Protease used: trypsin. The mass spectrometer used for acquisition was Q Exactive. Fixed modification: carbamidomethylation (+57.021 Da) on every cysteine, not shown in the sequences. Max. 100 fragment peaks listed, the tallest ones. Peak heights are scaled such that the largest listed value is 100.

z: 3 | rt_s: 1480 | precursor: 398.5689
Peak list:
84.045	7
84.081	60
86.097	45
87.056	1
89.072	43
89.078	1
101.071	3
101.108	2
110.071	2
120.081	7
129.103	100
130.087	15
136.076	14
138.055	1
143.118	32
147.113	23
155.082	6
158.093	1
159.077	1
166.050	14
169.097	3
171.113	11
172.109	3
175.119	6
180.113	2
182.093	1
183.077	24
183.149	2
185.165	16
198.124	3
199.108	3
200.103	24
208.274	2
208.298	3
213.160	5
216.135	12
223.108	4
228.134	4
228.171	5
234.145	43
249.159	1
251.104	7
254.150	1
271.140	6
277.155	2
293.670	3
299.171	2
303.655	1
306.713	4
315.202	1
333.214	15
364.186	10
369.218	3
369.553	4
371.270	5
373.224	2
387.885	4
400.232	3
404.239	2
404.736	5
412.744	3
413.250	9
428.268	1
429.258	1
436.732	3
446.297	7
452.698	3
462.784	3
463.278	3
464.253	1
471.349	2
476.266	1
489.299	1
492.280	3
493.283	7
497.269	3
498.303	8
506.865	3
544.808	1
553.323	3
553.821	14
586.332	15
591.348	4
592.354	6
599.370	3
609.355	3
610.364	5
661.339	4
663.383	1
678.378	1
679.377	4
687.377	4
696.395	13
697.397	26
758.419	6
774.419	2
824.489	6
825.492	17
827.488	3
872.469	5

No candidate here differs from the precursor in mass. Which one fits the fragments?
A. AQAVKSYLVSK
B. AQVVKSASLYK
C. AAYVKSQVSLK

AQAVKSYLVSK, labeled A. Ion types: b and y; matched: 11 for A, 3 for B and 2 for C.

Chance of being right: 0.99
Annotation:
147.113,y1
234.145,y2
333.214,y3
446.297,y4
609.355,y5
696.395,y6
824.489,y7
412.744,y7^2
200.103,b2
271.140,b3
498.303,b5
129.103,y1-H2O
130.087,y1-NH3
216.135,y2-H2O
315.202,y3-H2O
591.348,y5-H2O
678.378,y6-H2O
404.239,y7-NH3^2
553.323,y10-NH3^2
182.093,b2-H2O
183.077,b2-NH3
172.109,a2
299.171,internal-QAV
364.186,internal-SYL
492.280,internal-KSYL
84.045,Q-NH3 immonium
84.081,K-NH3 immonium
86.097,L/I immonium
101.071,Q immonium
101.108,K immonium
136.076,Y immonium